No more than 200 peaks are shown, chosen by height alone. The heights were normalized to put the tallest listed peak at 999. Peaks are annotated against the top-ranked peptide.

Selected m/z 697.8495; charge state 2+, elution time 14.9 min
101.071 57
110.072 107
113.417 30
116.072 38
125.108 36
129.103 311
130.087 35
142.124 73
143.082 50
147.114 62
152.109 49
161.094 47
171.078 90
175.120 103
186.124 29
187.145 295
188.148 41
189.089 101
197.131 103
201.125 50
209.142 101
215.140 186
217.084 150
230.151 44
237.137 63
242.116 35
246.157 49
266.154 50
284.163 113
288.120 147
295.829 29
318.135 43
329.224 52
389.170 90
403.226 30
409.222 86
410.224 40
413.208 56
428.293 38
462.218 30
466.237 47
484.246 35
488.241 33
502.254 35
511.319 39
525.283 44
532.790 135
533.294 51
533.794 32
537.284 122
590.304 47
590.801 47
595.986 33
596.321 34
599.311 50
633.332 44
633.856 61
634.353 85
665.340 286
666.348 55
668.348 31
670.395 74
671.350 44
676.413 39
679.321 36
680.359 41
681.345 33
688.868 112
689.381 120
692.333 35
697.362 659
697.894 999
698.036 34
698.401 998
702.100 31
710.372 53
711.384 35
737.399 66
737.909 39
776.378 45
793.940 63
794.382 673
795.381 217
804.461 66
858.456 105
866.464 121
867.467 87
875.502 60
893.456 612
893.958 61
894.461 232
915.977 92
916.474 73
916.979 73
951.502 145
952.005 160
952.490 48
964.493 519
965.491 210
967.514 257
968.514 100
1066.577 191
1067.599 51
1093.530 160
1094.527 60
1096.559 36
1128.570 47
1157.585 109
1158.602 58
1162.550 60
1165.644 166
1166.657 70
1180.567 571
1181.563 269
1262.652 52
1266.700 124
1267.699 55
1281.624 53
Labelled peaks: y1 +R = 175.120; y2 +A = 246.157; y3 +Y = 409.222; y4 +Q = 537.284; y5 +Q = 665.340; y6 +E = 794.382; y7 +V = 893.456; y8 +A = 964.493; y9 +E = 1093.530; y10 +S = 1180.567; y11 +T = 1281.624; b2 +LT = 215.140; b5 +SEA = 502.254; y6-H2O = 776.378; y10-H2O = 1162.550; b2-H2O = 197.131; b3-H2O = 284.163; b4-H2O = 413.208; b5-H2O = 484.246; a2 = 187.145; int TS-CO = 161.094; int TS-H2O = 171.078; int TS = 189.089; int SE = 217.084; int SEA = 288.120; int TSEA = 389.170; Imm-Q = 101.071; a2 M+1 = 188.148; y3 M+1 = 410.224; y5 M+1 = 666.348; y6 M+1 = 795.381; y7 M+1 = 894.461; y8 M+1 = 965.491; y9 M+1 = 1094.527; y10 M+1 = 1181.563
Proposed peptide: LTSEAVEQQYAR
Est. probability: 90%
Alternatives: none close
Modifications: none; Molecular formula: C59H95N17O22; Mass error: +0.5 ppm; Matched intensity: 42%; Backbone bonds with an ion: 11 of 11; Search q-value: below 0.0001; Source protein: Citrate lyase beta subunit-like (DEACI_2824, A0A8S0XZ75); Organism: Acididesulfobacillus acetoxydans
Looks chimeric with: KTVVTGVEMFRK (2+, m/z 697.90): y1 = 147.114; b2 = 230.151; b4 = 428.293; y5 = 710.372; y7 = 866.464; y8 = 967.514; y9 = 1066.577; y10 = 1165.644; y11 = 1266.700

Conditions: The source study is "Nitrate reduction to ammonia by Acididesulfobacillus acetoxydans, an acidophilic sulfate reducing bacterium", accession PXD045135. The biological source of the sample is Acididesulfobacillus acetoxydans. Recorded for this sample: strain: DSM 29876; material: cells; medium: anoxic basal medium with glycerol and yeast extract; time: mid-exponential phase; treatment: nitrate as electron acceptor (20 mM nitrate). Proteins were subjected to digestion with trypsin. These are HCD spectra acquired on Orbitrap Exploris 480.